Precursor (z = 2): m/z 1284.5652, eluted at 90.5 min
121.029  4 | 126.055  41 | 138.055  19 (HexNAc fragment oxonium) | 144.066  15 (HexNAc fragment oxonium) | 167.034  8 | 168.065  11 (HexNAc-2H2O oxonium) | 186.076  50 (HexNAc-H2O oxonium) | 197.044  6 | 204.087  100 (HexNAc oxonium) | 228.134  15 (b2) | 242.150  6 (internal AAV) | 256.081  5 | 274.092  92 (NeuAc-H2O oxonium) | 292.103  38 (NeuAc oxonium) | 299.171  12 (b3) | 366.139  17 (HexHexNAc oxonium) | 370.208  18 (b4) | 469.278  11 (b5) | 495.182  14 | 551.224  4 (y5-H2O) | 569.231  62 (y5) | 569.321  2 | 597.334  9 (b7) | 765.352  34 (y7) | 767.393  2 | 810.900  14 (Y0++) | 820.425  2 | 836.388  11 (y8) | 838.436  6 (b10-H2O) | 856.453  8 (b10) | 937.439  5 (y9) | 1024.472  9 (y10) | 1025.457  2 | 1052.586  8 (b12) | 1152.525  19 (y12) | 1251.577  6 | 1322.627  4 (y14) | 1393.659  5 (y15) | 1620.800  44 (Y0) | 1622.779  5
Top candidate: VQAAVGASTAPVPSDNH, carrying O-linked sugar of composition HexNAc1Hex1NeuAc2 (+947.323 Da) at an undetermined site (0.90)
Precursor neutral mass: 2567.116 Da

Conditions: The sample comes from Macaca mulatta. The sample: material: cerebrospinal fluid. Proteolysis was carried out with trypsin. The peptide ions were fragmented by HCD; the mass spectrometer was Q Exactive.